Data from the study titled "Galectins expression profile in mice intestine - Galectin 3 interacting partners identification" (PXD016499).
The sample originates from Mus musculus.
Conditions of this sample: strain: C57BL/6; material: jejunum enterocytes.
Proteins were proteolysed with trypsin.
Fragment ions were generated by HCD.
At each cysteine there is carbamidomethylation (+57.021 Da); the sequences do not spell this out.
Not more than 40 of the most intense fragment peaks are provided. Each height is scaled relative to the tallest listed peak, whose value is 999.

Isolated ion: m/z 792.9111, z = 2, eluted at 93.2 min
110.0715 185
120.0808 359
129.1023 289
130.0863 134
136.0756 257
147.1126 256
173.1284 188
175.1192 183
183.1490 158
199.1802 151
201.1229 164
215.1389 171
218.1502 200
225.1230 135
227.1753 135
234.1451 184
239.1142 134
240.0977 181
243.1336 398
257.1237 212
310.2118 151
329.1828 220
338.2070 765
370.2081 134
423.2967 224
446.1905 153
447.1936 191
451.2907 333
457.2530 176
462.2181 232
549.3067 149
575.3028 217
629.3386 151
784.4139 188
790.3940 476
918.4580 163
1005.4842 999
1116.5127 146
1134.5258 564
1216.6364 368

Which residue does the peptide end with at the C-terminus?
Lysine [K].

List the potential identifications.
(-17.03)-QLLLESQSQLDEAK, probability 99%

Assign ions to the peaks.
129.1023 (y1-H2O); 130.0863 (y1-NH3); 147.1126 (y1); 199.1802 (internal LL-CO); 201.1229 (y2-NH3); 215.1389 (internal LE-CO); 218.1502 (y2); 225.1230 (b2); 227.1753 (internal LL); 243.1336 (internal LE); 310.2118 (a3); 329.1828 (y3-H2O); 338.2070 (b3); 423.2967 (a4); 451.2907 (b4); 462.2181 (y4); 575.3028 (y5); 790.3940 (y7); 918.4580 (y8); 1005.4842 (y9); 1116.5127 (y10-H2O); 1134.5258 (y10)

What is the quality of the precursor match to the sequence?
Error in ppm: +2.1 (calculated m/z 792.9094).

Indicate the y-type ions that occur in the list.
y1, y2, y4, y5, y7, y8, y9 and y10.

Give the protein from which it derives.
Ribosome-binding protein 1 (Rrbp1, Q99PL5), residues 1427 to 1440.